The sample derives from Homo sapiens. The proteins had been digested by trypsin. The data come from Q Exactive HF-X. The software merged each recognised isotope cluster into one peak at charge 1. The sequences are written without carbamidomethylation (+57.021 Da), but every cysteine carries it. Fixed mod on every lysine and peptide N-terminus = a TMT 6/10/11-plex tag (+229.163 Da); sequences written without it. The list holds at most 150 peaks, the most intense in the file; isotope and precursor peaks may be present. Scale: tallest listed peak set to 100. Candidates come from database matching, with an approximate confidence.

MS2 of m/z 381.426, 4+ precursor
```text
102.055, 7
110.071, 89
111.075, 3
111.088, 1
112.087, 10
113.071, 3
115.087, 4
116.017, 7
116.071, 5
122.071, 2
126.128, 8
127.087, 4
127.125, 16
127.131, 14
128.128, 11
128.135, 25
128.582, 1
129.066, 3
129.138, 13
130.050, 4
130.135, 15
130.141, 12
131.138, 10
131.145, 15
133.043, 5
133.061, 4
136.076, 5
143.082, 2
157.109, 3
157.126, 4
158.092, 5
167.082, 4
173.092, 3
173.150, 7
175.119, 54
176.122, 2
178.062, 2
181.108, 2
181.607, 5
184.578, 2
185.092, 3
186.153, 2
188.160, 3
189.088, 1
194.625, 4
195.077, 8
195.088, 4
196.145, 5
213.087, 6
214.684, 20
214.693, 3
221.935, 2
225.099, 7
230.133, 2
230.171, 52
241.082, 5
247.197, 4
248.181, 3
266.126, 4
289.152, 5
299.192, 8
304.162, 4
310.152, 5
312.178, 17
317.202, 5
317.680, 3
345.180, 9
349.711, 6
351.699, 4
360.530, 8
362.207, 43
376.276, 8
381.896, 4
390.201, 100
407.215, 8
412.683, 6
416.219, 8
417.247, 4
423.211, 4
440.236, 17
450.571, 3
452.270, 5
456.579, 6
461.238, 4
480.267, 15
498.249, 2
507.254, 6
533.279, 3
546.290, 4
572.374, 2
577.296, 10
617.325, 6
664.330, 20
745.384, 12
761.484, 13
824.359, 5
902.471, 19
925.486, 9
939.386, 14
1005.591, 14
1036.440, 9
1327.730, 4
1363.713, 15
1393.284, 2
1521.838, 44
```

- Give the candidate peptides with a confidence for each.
  CPPDCSHQHR (0.99)

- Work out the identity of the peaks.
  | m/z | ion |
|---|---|
| 110.07 | imm(H) |
| 111.08 | imm(H) isotope |
| 112.09 | imm(R-NH3) |
| 126.13 | reporter |
| 127.13 | reporter |
| 127.13 | reporter |
| 128.13 | reporter |
| 128.14 | reporter |
| 129.14 | reporter |
| 130.14 | reporter |
| 130.14 | reporter |
| 131.14 | reporter |
| 131.15 | reporter |
| 133.04 | imm(C(cam)) |
| 157.11 | y1-H2O |
| 158.09 | y1-NH3 |
| 175.12 | y1 |
| 176.12 | y1 isotope |
| 185.09 | int. PD-CO |
| 213.09 | int. PD |
| 225.10 | int. SH |
| 230.17 | intact tag |
| 266.13 | int. HQ |
| 289.15 | y4(2+) |
| 312.18 | y2 |
| 362.21 | a1 |
| 390.20 | b1 |
| 412.68 | y6(2+) |
| 423.21 | y3-NH3 |
| 440.24 | y3 |
| 577.30 | y4 |
| 664.33 | y5 |
| 824.36 | y6 |
| 939.39 | y7 |
| 1036.44 | y8 |

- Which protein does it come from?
  Protein-serine O-palmitoleoyltransferase porcupine (PORCN, Q9H237), residues 381 to 390.